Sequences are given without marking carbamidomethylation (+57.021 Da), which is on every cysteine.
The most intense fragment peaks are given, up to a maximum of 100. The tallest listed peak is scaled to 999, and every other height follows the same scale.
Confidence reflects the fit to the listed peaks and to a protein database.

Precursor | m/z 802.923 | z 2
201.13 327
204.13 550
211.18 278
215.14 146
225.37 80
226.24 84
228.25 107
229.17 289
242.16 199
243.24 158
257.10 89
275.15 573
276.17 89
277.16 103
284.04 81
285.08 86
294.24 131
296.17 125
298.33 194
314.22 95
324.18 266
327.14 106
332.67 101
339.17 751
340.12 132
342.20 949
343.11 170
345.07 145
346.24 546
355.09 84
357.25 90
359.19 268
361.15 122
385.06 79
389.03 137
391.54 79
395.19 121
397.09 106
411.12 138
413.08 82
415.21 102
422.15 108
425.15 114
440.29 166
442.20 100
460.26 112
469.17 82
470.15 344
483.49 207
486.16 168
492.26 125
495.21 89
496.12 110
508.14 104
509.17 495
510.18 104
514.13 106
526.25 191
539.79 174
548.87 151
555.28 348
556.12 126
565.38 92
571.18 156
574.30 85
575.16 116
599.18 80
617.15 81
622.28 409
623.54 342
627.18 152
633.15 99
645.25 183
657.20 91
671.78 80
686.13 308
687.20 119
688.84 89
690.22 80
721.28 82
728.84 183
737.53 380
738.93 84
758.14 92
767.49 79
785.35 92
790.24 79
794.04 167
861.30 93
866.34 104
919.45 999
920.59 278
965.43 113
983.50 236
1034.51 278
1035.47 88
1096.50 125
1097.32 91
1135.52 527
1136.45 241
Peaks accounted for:
  204.13 y2
  275.15 y3
  346.24 y4
  509.17 y5
  622.28 y6
  361.15 y7++
  919.45 y9
  460.26 y9++
  1034.51 y10
  1135.52 y11
  688.84 y13++
  737.53 y14++
  229.17 b2
  342.20 b3
  470.15 b4
  571.18 b5
  983.50 b9
  1096.50 b10
  257.10 y3-H2O
  324.18 b3-H2O
  866.34 b8-H2O
  965.43 b9-H2O
  201.13 a2
  314.22 a3
  442.20 a4
  794.04 prec-H2O++
  510.18 y5 13C
  920.59 y9 13C
  1035.47 y10 13C
  1097.32 b10 13C
  1136.45 y11 13C
Interpretation: MPLQTDPTVLYAAGK
Posterior probability: 0.99
Other possibilities: none
Formula: C72H117N17O22S; Explained intensity: 49%; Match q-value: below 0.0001; Species: Bacillus subtilis

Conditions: Taxonomy: Bacillus subtilis subsp. subtilis NCIB 3610 = ATCC 6051 = DSM 10. Recorded for this sample: strain: NCIB 3610; material: pellicle biofilm cells; time: 28 h. The protease here was trypsin. The peptide ions were fragmented by HCD. The fragment scans are low resolution (about ±0.5 m/z).